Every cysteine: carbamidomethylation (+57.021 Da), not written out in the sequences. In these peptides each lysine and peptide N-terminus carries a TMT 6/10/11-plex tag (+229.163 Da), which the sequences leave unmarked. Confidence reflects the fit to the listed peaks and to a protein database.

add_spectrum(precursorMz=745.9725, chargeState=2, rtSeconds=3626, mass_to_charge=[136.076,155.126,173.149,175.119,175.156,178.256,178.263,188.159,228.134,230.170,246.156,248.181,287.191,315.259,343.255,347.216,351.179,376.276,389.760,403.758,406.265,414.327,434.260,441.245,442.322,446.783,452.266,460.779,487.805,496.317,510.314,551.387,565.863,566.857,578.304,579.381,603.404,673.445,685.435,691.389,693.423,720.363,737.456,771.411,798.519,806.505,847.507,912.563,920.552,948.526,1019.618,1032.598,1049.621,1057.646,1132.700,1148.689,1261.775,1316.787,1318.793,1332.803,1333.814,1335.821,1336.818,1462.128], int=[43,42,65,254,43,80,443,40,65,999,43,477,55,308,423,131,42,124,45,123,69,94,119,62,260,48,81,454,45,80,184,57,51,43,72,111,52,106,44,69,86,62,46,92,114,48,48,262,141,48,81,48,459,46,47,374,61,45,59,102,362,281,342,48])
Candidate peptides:
  LVHNLNVILAR - firm, 99%
Formula: C65[13C]4H120N19[15N]O16
Calculated monoisotopic mass: 1489.9296 Da
Share of listed intensity explained: 58%
Cleavages seen: 10 of 10
Marked peaks:
- y1+, 175.119
- y2+, 246.156
- y6+, 685.435
- y7+, 798.519
- y8+, 912.563
- y9+, 1049.621
- y10+, 1148.689
- b1+, 343.255
- b2+, 442.322
- b3+, 579.381
- b4+, 693.423
- b5+, 806.505
- b5++, 403.758
- b6+, 920.552
- b6++, 460.779
- b7+, 1019.618
- b7++, 510.314
- b8+, 1132.700
- b8++, 566.857
- y9-NH3+, 1032.598
- b6-NH3++, 452.266
- a1+, 315.259
- a2+, 414.327
- a3+, 551.387
- parent-NH3++, 737.456
- int(NL), 228.134
- int(VHN), 351.179
- int(NLNV), 441.245
- tag ion, 230.170

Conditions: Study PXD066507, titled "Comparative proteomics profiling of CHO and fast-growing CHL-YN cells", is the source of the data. The sample comes from Cricetulus griseus. Experimental condition: tmt channels: CHO-K1-IgG cells, CHL-YN-IgG cells, lung tissue (triplicates); fraction: 23. Proteolytic enzyme: trypsin. For these measurements the instrument was Orbitrap Fusion Lumos and fragmentation was done by HCD.